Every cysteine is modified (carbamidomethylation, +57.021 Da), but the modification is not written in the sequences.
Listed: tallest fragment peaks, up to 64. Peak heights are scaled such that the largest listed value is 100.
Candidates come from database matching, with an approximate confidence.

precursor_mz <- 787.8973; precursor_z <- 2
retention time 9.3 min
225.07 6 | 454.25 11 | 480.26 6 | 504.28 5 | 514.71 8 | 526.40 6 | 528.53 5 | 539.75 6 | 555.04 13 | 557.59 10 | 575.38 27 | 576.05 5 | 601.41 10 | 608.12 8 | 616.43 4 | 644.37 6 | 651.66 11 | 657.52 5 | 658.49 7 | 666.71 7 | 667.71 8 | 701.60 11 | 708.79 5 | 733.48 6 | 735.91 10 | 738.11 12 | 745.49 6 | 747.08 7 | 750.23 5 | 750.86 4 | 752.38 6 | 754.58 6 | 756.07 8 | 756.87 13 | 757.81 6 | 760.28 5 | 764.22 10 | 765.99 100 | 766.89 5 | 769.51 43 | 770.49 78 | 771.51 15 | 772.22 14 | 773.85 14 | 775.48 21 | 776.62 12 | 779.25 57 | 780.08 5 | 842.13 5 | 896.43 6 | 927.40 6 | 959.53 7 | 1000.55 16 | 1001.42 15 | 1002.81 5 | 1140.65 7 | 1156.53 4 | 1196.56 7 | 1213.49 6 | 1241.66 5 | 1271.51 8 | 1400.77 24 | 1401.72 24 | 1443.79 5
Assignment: TGSVGQNRAEASLER
Confidence: 99%
Calculated monoisotopic mass: 1573.7808 Da | Intensity explained: 24% | Bonds covered: 5 of 14 | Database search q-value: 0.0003 | Precursor neutral mass: 1573.780 Da
Fragment assignments: 504.28 = y4, 575.38 = y5, 775.48 = y7, 644.37 = b7, 1000.55 = b10, 1400.77 = b14, 1140.65 = b12-H2O, 779.25 = p-H2O^2, 776.62 = y7 M+1, 1401.72 = b14 M+1

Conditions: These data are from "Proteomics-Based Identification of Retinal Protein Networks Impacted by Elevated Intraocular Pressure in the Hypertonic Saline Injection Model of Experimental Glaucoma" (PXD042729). Sample from Rattus norvegicus. Conditions of this sample: strain: Brown Norway; material: retina. Cleavage enzyme: trypsin. MS instrument: LTQ Orbitrap Velos. Expect fragment mass errors of up to 0.5 m/z.